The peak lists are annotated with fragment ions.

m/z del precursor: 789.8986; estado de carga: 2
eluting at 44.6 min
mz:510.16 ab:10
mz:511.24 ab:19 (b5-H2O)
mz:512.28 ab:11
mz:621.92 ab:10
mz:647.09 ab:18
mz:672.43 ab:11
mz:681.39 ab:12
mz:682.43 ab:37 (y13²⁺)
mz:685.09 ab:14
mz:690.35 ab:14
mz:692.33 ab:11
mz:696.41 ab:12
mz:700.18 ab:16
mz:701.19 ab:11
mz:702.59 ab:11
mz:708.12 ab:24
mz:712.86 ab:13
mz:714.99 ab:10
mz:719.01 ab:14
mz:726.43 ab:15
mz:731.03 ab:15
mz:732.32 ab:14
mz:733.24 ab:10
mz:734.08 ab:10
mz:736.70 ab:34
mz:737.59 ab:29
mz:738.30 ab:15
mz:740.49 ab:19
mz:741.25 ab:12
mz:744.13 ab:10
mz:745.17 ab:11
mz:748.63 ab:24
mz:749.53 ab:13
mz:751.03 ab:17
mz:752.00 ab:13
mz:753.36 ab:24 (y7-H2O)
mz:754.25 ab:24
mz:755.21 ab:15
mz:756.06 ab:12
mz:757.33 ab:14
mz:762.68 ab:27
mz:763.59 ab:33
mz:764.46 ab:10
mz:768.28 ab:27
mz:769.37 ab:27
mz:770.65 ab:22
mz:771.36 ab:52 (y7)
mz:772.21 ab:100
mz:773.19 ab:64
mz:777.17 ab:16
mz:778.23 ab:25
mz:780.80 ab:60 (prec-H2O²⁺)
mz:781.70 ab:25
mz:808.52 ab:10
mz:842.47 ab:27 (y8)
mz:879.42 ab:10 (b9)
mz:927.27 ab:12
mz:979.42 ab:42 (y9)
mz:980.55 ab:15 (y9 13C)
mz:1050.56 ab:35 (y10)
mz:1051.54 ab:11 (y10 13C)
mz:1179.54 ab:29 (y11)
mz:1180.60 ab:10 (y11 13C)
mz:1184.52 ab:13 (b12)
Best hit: SQALEAHAASFATFK, 99%
Modified residues: none
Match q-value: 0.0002

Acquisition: Digestion protease: trypsin. The technique used to fragment the peptides was CID. Fragment masses are of low resolution, good to about 0.5 m/z.